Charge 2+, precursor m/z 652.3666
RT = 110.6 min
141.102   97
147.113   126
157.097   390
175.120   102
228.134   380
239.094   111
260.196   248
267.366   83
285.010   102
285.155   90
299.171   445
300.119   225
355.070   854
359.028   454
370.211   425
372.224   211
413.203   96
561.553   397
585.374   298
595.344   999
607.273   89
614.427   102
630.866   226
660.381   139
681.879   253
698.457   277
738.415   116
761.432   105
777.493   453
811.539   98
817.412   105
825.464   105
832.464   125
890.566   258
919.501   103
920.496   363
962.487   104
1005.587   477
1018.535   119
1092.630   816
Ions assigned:
m/z 147.113: y_1 +K
m/z 260.196: y_2 +L
m/z 614.427: y_5 +QII
m/z 777.493: y_6 +Y
m/z 890.566: y_7 +L
m/z 1005.587: y_8 +D
m/z 1092.630: y_9 +S
m/z 595.344: y_10^2 +P
m/z 300.119: internal PSD
m/z 413.203: internal PSDL
Best match: [+43.0058]-APSDLYQIILK
Conf.: 99%
Mods: carbamylation on the N-terminus
Monoisotopic mass: 1302.7184 Da
Precursor error: +0.2 ppm
Intensity explained: 36%
Bonds covered: 8 of 10
From protein: Calpain-1 catalytic subunit (CAPN1, P07384)
Position in protein: 230-240
Observed mass: 1302.719 Da
Stretches of unproven order: Q7-I9

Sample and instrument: Taxon: Homo sapiens. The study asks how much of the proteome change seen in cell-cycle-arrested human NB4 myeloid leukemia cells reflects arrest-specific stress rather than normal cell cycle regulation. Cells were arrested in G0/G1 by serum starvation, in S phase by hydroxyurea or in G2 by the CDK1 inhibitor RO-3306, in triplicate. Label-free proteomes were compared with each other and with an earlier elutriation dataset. The sample: strain: NB4; material: cells; medium: RPMI-1640; method: label-free nanoLC-MS/MS, Q Exactive, Top10 HCD. Proteins were subjected to digestion with trypsin. Fragmentation type: HCD.